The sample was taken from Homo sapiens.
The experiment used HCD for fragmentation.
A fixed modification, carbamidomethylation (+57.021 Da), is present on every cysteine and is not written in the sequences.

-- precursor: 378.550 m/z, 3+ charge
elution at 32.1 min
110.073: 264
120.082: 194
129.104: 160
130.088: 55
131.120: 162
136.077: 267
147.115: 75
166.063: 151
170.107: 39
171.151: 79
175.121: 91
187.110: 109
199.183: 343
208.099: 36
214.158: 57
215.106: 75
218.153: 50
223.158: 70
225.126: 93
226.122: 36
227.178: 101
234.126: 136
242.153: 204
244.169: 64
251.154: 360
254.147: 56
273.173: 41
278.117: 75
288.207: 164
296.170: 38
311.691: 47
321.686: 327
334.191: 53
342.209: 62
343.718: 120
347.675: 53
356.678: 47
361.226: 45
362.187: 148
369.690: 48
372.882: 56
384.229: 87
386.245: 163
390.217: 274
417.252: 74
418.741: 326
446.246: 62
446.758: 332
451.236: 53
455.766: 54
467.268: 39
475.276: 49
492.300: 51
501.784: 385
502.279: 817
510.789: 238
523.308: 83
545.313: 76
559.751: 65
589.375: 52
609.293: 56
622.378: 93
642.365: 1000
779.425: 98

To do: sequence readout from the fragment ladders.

The 3+ precursor ion, m/z 378.550, has neutral mass 1132.628 Da.

Series: y; read from: C-terminus; start: water plus a proton (19.018):
y1 175.121: +156.103 = R
y2 288.207: +113.086 = L/I
y3 417.252: +129.045 = E
y4 545.313: +128.061 = Q
y5 642.365: +97.052 = P
y6 779.425: +137.060 = H
Final y -> MH+: 354.21 = a gap that this step does not resolve

Beginning at a proton (1.007), read the b ions from the N-terminus:
b2 242.153: +241.146 = a gap consistent with L/I + Q
b4 492.300: +250.147 = a gap consistent with H + L/I

From b 242.153, y 779.425 and the neutral mass: 113.06 = L/I

These steps get as far as {241.146}LHPQELR, leaving the gaps open. I and L are not distinguished.

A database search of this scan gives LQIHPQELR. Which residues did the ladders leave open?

241.146 = LQ (calculated 241.143)
Calculated mass 1132.635 Da; observed 1132.628 Da.

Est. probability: 90%
Annotation: {"175.121": "y1", "288.207": "y2", "417.252": "y3", "545.313": "y4", "642.365": "y5", "321.686": "y5^2", "779.425": "y6", "390.217": "y6^2", "446.758": "y7^2", "510.789": "y8^2", "242.153": "b2", "492.300": "b4", "501.784": "y8-H2O^2", "502.279": "y8-NH3^2", "225.126": "b2-NH3", "475.276": "b4-NH3", "214.158": "a2", "372.882": "parent-NH3^3", "223.158": "IH-CO internal", "226.122": "PQ internal", "251.154": "IH internal", "110.073": "imm(H)"}